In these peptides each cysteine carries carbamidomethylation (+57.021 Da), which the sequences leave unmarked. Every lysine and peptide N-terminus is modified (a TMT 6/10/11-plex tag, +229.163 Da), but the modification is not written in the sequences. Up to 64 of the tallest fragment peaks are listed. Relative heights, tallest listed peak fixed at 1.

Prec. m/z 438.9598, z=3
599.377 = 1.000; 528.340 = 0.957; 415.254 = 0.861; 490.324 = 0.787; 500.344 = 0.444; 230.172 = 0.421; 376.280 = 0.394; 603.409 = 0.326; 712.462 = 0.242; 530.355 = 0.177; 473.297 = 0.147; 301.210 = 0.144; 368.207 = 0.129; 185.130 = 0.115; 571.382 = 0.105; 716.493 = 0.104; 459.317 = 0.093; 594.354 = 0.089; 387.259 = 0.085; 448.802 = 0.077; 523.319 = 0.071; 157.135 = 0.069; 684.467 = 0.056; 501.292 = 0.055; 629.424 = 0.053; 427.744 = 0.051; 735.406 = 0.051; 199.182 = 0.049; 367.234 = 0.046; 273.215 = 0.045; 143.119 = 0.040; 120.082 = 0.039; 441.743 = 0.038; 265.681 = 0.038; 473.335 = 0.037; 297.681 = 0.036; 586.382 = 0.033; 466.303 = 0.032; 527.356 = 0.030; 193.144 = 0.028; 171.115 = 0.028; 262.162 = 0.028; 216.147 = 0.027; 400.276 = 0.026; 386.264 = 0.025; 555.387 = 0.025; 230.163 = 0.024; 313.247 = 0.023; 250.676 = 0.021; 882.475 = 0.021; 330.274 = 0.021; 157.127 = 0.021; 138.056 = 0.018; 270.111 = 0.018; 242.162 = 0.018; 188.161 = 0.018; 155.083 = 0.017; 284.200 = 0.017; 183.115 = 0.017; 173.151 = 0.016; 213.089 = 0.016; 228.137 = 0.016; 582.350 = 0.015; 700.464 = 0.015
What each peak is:
376.280 y1
490.324 y2
603.409 y3
716.493 y4
301.210 b1
415.254 b2
528.340 b3
599.377 b4
712.462 b5
473.297 y2-NH3
586.382 y3-NH3
582.350 b4-NH3
273.215 a1
387.259 a2
500.344 a3
571.382 a4
684.467 a5
157.135 internal IA-CO
185.130 internal IA
228.137 internal NI
230.172 intact tag
Peptide: ANIALLNK - 99%
Elemental formula: C54[13C]8H109N13[15N]2O15; Theoretical neutral mass: 1313.8437 Da; Mass error: +10.6 ppm; Protein match: Inner-membrane translocator (Dhaf_4552, B8FWQ5); Residues: 109-116; Species: Desulfitobacterium hafniense; Observed mass: 1313.858 Da; Residues the ladder does not order: none

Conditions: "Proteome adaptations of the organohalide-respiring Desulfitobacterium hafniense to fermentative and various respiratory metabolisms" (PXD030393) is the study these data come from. The biological material was derived from Desulfitobacterium hafniense DCB-2. Digestion of the proteins employed trypsin. Spectra were acquired by HCD fragmentation; the instrument was Orbitrap Fusion Lumos.